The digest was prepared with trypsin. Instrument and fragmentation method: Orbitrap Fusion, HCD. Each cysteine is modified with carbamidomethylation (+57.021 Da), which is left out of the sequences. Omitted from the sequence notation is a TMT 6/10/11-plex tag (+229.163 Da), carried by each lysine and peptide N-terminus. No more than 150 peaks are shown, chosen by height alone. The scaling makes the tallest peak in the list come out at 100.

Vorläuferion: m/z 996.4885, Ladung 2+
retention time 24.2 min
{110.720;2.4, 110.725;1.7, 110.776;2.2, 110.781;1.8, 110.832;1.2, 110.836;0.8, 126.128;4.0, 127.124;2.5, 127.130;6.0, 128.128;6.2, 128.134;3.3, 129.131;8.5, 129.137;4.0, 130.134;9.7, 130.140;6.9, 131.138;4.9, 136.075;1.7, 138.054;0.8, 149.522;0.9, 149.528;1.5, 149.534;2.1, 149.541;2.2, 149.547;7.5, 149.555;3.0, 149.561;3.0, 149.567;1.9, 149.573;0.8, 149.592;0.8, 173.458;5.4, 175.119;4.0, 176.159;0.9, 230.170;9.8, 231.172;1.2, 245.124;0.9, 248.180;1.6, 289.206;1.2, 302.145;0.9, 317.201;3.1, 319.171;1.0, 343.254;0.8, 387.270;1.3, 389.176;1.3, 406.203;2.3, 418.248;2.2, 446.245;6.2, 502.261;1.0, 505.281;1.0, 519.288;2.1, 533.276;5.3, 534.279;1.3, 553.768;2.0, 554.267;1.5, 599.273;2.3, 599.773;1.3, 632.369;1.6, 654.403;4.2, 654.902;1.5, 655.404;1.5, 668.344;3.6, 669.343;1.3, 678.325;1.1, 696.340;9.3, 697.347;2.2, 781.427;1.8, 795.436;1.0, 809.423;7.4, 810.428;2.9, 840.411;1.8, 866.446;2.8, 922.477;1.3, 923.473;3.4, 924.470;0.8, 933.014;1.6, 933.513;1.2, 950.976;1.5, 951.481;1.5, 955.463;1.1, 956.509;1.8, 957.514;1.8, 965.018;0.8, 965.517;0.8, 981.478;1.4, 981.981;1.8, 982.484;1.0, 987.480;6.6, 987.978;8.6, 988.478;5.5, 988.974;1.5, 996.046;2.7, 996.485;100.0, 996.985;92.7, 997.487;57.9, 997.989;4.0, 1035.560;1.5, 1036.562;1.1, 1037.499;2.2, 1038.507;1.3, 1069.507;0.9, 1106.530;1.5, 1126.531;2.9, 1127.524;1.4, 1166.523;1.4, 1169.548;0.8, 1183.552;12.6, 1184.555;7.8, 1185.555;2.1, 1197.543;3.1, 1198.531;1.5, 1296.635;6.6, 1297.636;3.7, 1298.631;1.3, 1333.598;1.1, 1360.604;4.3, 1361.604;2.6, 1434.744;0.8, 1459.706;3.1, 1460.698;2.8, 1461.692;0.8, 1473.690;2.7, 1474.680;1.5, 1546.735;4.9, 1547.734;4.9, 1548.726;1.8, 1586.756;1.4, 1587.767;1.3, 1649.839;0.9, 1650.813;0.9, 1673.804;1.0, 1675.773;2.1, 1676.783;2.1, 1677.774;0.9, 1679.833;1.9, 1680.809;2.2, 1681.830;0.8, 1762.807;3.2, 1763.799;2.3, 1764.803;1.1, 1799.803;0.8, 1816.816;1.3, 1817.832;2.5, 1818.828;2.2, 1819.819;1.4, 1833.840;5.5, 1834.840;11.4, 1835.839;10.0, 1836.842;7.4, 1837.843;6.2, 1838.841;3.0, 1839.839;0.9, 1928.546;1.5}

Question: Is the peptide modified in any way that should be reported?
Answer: No reportable modification.

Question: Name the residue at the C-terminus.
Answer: Arginine (R)

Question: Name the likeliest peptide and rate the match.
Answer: SESYIGGNCYILSGSR - 0.99

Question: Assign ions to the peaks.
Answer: 126.13 -> reporter; 127.12 -> reporter; 127.13 -> reporter; 128.13 -> reporter; 128.13 -> reporter; 129.13 -> reporter; 129.14 -> reporter; 130.13 -> reporter; 130.14 -> reporter; 131.14 -> reporter; 136.08 -> Imm-Y; 175.12 -> y1; 230.17 -> tag ion; 231.17 -> tag ion M+1; 245.12 -> y2-NH3; 289.21 -> a1; 302.15 -> y3-NH3; 317.20 -> b1; 319.17 -> y3; 389.18 -> y4-NH3; 406.20 -> y4; 418.25 -> a2; 446.25 -> b2; 502.26 -> y5-NH3; 505.28 -> a3; 519.29 -> y5; 533.28 -> b3; 534.28 -> b3 M+1; 632.37 -> y6; 668.34 -> a4; 669.34 -> a4 M+1; 678.33 -> b4-H2O; 696.34 -> b4; 697.35 -> b4 M+1; 781.43 -> a5; 795.44 -> y7; 809.42 -> b5; 810.43 -> b5 M+1; 866.45 -> b6; 923.47 -> b7; 924.47 -> b7 M+1; 955.46 -> y8; 987.48 -> precursor-H2O²⁺; 987.98 -> precursor-H2O²⁺ M+1; 988.48 -> precursor-H2O²⁺ M+2; 988.97 -> precursor-H2O²⁺ M+3; 996.49 -> precursor²⁺; 996.99 -> precursor²⁺ M+1; 997.49 -> precursor²⁺ M+2; 997.99 -> precursor²⁺ M+3; 1069.51 -> y9; 1126.53 -> y10; 1166.52 -> y11-NH3; 1169.55 -> a9; 1183.55 -> y11; 1184.56 -> y11 M+1; 1185.56 -> y11 M+2; 1197.54 -> b9; 1296.64 -> y12; 1297.64 -> y12 M+1; 1298.63 -> y12 M+2; 1360.60 -> b10; 1361.60 -> b10 M+1; 1459.71 -> y13; 1460.70 -> y13 M+1; 1461.69 -> y13 M+2; 1473.69 -> b11; 1546.74 -> y14; 1547.73 -> y14 M+1; 1548.73 -> y14 M+2; 1673.80 -> b13; 1675.77 -> y15; 1676.78 -> y15 M+1; 1677.77 -> y15 M+2

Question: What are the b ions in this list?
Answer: b1, b2, b3, b4, b5, b6, b7, b9, b10, b11 and b13.

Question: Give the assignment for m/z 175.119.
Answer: The peak at m/z 175.119 is y1: the last residue (R), charge 1+.

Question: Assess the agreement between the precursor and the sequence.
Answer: Error +0.2 ppm vs. calculated m/z 996.4883.